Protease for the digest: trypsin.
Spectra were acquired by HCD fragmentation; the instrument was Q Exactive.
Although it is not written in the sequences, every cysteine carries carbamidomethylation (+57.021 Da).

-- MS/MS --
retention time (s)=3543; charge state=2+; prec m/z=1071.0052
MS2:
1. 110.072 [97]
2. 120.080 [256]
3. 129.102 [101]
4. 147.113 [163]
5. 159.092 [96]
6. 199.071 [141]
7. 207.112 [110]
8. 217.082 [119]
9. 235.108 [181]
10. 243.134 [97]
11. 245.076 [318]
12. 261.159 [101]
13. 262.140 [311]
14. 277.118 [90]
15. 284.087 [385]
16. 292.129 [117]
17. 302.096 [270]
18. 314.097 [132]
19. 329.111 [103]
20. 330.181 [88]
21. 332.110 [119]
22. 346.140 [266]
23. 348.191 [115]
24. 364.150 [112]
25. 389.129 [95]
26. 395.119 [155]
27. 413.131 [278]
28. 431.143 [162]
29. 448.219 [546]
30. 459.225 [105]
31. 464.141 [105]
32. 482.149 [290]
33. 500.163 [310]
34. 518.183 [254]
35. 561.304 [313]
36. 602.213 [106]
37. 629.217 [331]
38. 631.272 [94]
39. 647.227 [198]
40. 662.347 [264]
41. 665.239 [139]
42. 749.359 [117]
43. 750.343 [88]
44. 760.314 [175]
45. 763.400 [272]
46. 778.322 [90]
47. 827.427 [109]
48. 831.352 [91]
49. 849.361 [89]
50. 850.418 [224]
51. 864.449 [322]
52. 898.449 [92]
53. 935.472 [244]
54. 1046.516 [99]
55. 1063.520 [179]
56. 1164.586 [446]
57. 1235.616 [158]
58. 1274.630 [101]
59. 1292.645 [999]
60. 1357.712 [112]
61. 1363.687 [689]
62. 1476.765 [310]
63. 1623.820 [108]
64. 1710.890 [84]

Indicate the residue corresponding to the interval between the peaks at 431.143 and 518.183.
The gap is 87.040, which matches serine (S), residue mass 87.032.

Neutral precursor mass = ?
(m/z − 1.00728) × 2 = 2139.996 Da.

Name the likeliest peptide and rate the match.
EGDESFLAGATQATTTLWDK [99%]

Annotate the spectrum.
y1 147.113
y2 262.140
y3 448.219
y4 561.304
y5 662.347
y6 763.400
y7 864.449
y8 935.472
y10 1164.586
y11 1235.616
y12 1292.645
y13 1363.687
y14 1476.765
y15 1623.820
y16 1710.890
b3 302.096
b4 431.143
b5 518.183
b6 665.239
b7 778.322
b8 849.361
y1-H2O 129.102
y9-NH3 1046.516
y12-H2O 1274.630
b3-H2O 284.087
b4-H2O 413.131
b5-H2O 500.163
b6-H2O 647.227
b7-H2O 760.314
b8-H2O 831.352
internal ES-H2O 199.071
internal SF-CO 207.112
internal ES 217.082
internal SF 235.108
internal DE 245.076
internal FL 261.159
internal DES-H2O 314.097
internal SFL-H2O 330.181
internal DES 332.110
internal ESF-H2O 346.140
internal SFL 348.191
internal ESF 364.150
internal GDES 389.129
imm. F 120.080
imm. W 159.092

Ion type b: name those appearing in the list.
b3, b4, b5, b6, b7 and b8.

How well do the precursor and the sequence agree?
Calculation gives m/z 1071.0053, hence an error of -0.1 ppm.